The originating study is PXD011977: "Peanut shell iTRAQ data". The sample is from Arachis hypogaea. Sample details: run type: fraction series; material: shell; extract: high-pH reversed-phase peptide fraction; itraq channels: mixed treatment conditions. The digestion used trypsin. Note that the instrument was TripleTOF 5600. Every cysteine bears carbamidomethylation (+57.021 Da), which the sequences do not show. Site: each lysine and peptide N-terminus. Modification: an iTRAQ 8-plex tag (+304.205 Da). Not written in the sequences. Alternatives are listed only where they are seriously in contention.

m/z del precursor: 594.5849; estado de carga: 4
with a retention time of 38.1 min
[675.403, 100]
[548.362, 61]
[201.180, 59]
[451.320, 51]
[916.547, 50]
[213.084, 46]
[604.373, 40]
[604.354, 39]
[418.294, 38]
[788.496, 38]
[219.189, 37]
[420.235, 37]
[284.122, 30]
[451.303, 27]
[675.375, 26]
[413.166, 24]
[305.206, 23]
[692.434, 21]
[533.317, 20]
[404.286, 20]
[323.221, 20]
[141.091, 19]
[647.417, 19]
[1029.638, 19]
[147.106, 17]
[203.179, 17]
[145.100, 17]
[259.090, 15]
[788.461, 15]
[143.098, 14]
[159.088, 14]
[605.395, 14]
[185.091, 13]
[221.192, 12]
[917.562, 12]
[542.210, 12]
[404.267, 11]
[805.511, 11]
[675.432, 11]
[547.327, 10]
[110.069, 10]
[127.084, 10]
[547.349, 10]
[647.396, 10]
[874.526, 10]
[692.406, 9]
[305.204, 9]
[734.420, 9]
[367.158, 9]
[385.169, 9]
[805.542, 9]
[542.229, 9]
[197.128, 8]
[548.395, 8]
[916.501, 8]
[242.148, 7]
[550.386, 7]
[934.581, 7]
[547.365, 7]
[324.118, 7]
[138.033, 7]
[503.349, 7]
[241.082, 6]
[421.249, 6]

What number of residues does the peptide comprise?
Residues: 17.

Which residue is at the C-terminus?
K (lysine).

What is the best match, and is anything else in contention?
1. LEGAIQIPDAEELSGPK (near certain, 99%)

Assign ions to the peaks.
675.403 -> b4, 548.362 -> y2, 451.320 -> y1, 916.547 -> b6, 604.354 -> b3, 418.294 -> b1, 788.496 -> b5, 413.166 -> internal PDAE, 692.434 -> y4, 1029.638 -> b7, 605.395 -> y3, 542.210 -> internal PDAEE, 805.511 -> y5, 547.349 -> b2